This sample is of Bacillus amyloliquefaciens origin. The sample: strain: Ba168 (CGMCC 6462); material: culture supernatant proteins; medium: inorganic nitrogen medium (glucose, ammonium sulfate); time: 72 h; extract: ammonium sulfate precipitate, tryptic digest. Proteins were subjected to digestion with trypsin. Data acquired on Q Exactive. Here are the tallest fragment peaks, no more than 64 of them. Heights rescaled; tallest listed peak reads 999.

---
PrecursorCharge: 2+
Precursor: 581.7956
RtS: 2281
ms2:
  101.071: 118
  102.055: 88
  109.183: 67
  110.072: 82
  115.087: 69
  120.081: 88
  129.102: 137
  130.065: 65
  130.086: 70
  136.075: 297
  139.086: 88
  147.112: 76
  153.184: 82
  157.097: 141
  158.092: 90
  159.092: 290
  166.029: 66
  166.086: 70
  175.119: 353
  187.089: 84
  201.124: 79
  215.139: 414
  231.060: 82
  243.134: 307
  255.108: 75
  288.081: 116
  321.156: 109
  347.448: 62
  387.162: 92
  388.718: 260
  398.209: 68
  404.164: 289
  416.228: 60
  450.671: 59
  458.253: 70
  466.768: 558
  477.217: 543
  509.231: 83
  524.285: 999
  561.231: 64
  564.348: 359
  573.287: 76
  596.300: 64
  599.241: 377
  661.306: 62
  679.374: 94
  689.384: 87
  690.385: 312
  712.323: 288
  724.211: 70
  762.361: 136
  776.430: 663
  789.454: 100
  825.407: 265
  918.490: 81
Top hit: DDRPDLIYR [very strong, 99%]
PTMs: none | Theoretical neutral mass: 1161.5778 Da | Mass error: -1.0 ppm | Explained intensity: 51% | Bond coverage: 8 of 8 | Taxon: Bacillus amyloliquefaciens
Marked peaks: 136.075 = imm(Y); 158.092 = y1-17; 175.119 = y1; 231.060 = b2; 321.156 = y2-17; 387.162 = b3; 388.718 = y6^2; 458.253 = y7-17^2; 466.768 = y7^2; 524.285 = y8^2; 564.348 = y4; 573.287 = prec-17^2; 599.241 = b5; 679.374 = y5; 712.323 = b6; 776.430 = y6; 825.407 = b7